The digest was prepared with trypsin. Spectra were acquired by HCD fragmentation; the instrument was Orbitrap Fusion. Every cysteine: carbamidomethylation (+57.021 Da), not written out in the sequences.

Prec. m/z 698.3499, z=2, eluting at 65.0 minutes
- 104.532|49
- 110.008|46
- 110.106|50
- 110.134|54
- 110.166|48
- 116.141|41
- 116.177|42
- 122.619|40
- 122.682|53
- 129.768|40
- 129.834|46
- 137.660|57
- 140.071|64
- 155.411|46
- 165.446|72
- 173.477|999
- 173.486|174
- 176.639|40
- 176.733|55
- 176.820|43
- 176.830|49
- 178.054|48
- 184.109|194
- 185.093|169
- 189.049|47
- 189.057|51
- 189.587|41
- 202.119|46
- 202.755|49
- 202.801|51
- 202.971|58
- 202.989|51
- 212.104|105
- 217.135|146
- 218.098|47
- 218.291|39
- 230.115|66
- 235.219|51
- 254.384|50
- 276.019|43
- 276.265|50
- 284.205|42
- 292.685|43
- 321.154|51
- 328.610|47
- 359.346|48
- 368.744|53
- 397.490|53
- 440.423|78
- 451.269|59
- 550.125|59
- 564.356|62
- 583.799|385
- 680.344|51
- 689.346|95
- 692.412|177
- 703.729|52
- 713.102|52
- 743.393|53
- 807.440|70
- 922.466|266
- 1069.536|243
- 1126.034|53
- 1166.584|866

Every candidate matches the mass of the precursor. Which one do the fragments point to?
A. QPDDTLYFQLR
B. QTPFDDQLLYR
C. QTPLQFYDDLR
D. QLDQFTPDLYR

B, which is QTPFDDQLLYR. Totals of matched b and y ions: 0 for A, 9 for B, 4 for C and 1 for D.

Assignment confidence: 0.99
Fragment assignments: a2+ at 202.119; b2-H2O+ at 212.104; b2+ at 230.115; y2-NH3+ at 321.154; y3+ at 451.269; y4+ at 564.356; y9++ at 583.799; p-H2O++ at 689.346; y5+ at 692.412; y6+ at 807.440; y7+ at 922.466; y8+ at 1069.536; y9+ at 1166.584